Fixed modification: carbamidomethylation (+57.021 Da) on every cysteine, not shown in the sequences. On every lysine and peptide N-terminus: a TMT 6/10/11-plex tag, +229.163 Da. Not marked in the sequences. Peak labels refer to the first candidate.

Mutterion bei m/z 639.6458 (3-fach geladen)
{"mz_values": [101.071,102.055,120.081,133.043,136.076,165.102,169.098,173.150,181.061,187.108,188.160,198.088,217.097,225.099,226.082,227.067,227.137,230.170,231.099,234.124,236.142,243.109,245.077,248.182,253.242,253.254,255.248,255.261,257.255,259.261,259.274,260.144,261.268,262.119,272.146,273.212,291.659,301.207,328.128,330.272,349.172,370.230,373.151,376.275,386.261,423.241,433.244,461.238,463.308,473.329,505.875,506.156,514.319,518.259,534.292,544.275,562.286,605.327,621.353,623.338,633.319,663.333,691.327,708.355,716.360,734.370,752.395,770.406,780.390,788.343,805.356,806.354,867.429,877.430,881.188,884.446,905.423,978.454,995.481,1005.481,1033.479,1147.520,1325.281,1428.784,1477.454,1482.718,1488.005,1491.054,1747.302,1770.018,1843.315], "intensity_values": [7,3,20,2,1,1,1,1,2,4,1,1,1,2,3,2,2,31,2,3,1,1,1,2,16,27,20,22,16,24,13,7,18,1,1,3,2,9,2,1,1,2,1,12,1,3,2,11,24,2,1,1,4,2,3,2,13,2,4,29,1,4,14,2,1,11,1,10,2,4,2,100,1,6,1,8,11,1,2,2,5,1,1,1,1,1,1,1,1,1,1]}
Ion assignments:
376.28 y1
463.31 y2
623.34 y3
770.41 y4
884.45 y5
301.21 b1
461.24 b2
562.29 b3
691.33 b4
806.35 b5
905.42 b6
1033.48 b7
1147.52 b8
605.33 y3-H2O
752.40 y4-H2O
867.43 y5-NH3
995.48 y6-NH3
544.28 b3-H2O
788.34 b5-H2O
273.21 a1
433.24 a2
534.29 a3
663.33 a4
877.43 a6
1005.48 a7
227.07 internal ED-H2O
231.10 internal TE
234.12 internal NF-CO
243.11 internal QN
245.08 internal ED
262.12 internal NF
506.16 internal CTED
101.07 Imm-Q
102.06 Imm-E
120.08 Imm-F
133.04 Imm-C(cam)
230.17 whole tag
Top candidate: ACTEDVQNFCSK (confidence 99%)
Mods: only the fixed ones
Formula: C74[13C]8H131N19[15N]2O27S2
Theoretical neutral mass: 1915.9174 Da
Explained intensity: 59%
Bond coverage: 11 of 11
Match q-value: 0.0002
Precursor neutral mass: 1915.916 Da
Residues whose order the peaks leave open: none

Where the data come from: Material from Mytilus galloprovincialis was analysed. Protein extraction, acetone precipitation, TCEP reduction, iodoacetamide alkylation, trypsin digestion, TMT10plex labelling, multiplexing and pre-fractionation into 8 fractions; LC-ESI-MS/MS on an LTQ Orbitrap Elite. Experimental condition: material: oocytes; multiplexed conditions: seawater control, DMSO 1.5 M, ethylene glycol 1.5 M, each cryoprotectant with flash freezing or monitored slow freezing; fraction: 3. Protein digestion was performed with trypsin. The instrument used was LTQ Orbitrap Elite.